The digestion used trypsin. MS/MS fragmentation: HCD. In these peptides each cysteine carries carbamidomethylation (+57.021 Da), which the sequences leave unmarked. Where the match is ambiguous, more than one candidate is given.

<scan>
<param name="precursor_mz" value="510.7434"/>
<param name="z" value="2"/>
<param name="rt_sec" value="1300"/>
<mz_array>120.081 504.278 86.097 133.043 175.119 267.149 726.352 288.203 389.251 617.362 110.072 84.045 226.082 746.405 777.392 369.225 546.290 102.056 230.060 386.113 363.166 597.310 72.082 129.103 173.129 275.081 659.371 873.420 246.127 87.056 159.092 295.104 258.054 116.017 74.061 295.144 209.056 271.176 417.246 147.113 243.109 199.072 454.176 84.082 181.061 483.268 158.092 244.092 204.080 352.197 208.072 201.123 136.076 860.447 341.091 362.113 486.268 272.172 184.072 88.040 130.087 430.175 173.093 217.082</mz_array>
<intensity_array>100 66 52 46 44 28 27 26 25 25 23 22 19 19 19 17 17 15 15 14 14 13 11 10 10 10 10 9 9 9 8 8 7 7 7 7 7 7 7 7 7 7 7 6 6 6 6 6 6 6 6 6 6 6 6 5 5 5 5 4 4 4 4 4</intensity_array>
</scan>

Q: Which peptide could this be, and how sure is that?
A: CNSLEEIR 99%

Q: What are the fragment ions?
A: immonium L/I 86.097, a_1 133.043, y_1 175.119, y_2 288.203, immonium E-18 84.045, y_6 746.405, y_4 546.290, immonium E 102.056, b_2 275.081, y_5 659.371, immonium N 87.056, b_2-17 258.054, y_2-17 271.176, y_3 417.246, y_1-17 158.092, y_7 860.447, b_3 362.113
Likely also present: ENCIDTLR (2+), giving b_2 244.092, y_3 389.251, y_4 504.278, y_5 617.362, y_6 777.392